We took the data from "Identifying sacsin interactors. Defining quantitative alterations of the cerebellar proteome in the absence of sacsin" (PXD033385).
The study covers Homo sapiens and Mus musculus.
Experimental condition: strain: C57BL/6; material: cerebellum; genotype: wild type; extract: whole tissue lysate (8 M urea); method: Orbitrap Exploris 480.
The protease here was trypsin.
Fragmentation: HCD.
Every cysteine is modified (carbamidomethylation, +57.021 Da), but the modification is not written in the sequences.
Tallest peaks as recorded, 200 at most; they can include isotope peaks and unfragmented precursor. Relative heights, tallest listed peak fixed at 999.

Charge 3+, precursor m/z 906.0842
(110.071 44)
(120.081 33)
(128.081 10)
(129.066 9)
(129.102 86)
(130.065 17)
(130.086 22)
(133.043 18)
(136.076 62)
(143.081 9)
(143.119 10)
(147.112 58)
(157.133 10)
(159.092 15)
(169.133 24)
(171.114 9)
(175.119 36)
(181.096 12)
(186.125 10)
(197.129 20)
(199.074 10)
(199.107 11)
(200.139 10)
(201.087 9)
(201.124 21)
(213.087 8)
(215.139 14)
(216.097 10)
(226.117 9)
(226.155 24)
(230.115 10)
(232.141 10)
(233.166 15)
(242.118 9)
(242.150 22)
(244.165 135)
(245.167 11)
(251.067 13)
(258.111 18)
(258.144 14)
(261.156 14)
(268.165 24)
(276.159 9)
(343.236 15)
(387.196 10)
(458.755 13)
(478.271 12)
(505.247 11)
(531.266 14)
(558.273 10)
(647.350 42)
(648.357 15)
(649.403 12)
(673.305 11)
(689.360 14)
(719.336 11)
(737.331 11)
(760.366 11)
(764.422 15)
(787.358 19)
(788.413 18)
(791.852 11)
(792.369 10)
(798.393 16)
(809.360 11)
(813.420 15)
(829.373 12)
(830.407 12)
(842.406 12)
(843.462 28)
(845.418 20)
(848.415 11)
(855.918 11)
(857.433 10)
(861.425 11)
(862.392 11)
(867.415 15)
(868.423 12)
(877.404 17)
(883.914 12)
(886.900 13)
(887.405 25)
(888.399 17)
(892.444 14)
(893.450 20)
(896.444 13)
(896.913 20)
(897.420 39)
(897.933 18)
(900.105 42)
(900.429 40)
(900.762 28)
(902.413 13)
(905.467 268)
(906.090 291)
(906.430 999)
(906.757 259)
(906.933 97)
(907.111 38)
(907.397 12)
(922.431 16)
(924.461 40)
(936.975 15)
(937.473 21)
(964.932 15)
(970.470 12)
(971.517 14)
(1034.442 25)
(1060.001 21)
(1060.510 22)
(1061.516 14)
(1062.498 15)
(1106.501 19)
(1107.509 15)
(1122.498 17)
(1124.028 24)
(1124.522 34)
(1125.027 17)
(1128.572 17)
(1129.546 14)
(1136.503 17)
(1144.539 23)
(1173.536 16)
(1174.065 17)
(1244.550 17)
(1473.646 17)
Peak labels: y(1) 175.119 | y(5) 649.403 | y(6) 764.422 | y(7) 924.461 | y(8) 2+ 531.266 | y(12) 1473.646 | y(12) 2+ 737.331 | y(15) 2+ 886.900 | y(17) 2+ 964.932 | y(19) 2+ 1106.501 | y(20) 3+ 792.369 | b(4) 505.247 | b(7) 845.418 | b(10) 1144.539 | b(16) 2+ 896.913 | b(18) 2+ 1034.442 | y(9)-NH3 1173.536 | precursor-H2O 3+ 900.105 | precursor-NH3 3+ 900.429 | precursor 3+ 906.090 | H immonium 110.071 | F immonium 120.081 | C(cam) immonium 133.043 | Y immonium 136.076 | W immonium 159.092 | y(15) 2+ isotope 887.405 | b(16) 2+ isotope 897.420 | precursor-NH3 3+ isotope 900.762
Leading candidate: GRQYPWGVAEVEN[Ammonia-loss]GEHCDFTILR (35%)
Observed mass: 2715.231 Da